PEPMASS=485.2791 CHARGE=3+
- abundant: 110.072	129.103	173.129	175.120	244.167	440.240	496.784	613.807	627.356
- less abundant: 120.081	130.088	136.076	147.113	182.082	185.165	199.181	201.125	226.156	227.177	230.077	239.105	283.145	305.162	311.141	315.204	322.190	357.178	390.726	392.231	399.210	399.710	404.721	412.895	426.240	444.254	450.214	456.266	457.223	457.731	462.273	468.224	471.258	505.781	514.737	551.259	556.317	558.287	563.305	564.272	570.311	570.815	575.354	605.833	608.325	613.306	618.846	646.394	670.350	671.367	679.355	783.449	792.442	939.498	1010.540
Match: SLKDNIHALFAPK
Estimated probability: 0.99
Modifications: none
Elemental formula: C67H108N18O18
Calculated mass: 1452.8089 Da
Precursor mass error: +4.5 ppm
Share of listed intensity explained: 57%
Bonds covered: 12 of 12
Measured neutral mass: 1452.815 Da
Order taken from the database: none
Fragment matches: [(147.113, "y1+"), (244.167, "y2+"), (315.204, "y3+"), (462.273, "y4+"), (575.354, "y5+"), (646.394, "y6+"), (783.449, "y7+"), (392.231, "y7++"), (563.305, "y10++"), (627.356, "y11++"), (456.266, "y12+++"), (201.125, "b2+"), (444.254, "b4+"), (558.287, "b5+"), (671.367, "b6+"), (404.721, "b7++"), (440.240, "b8++"), (496.784, "b9++"), (570.311, "b10++"), (605.833, "b11++"), (129.103, "y1-H2O+"), (130.088, "y1-NH3+"), (226.156, "y2-H2O+"), (618.846, "y11-NH3++"), (426.240, "b4-H2O+"), (173.129, "a2+"), (230.077, "internal-DN"), (322.190, "internal-IHA"), (471.258, "internal-LKDN"), (110.072, "Imm-H"), (120.081, "Imm-F"), (570.815, "b10++ isotope")]

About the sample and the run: Experimental condition: material: cells; genotype: wild type; treatment: electron donor: methanol; dose: 20 mM; medium: sulfate basal medium with cobalt and vitamin B12; time: mid-exponential phase. The proteins were cleaved with trypsin. How were the spectra acquired? On Orbitrap Exploris 480, using HCD.